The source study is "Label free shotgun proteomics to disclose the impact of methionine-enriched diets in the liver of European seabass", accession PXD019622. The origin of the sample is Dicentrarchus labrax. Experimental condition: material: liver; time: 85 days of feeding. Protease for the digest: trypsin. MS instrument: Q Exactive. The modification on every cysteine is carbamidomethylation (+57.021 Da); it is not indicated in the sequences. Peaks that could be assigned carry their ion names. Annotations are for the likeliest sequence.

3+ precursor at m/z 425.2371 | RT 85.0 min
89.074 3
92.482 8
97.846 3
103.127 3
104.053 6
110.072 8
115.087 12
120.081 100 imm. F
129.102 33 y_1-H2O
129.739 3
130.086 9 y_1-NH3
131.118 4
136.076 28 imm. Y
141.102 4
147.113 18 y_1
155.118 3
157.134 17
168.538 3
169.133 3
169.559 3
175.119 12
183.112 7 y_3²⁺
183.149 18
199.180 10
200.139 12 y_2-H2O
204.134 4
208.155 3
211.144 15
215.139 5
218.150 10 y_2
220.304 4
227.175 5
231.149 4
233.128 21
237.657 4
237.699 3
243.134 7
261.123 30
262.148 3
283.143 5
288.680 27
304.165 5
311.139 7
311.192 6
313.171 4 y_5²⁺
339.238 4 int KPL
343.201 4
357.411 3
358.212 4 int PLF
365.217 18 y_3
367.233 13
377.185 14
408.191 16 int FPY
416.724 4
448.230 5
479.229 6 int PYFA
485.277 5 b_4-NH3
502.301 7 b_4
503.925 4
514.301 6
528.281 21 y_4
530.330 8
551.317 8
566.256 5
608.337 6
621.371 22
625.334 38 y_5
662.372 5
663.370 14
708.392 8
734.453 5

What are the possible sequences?
YKPLFPYFAK
Certainty: high, 99%

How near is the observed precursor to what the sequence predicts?
Against the calculated m/z of 425.2375, the error is -0.9 ppm.

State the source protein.
Isoleucine--tRNA ligase, cytoplasmic (iars1, A0A8C4EMX1), residues 290 to 299; it is shared, with other genes numbering 1.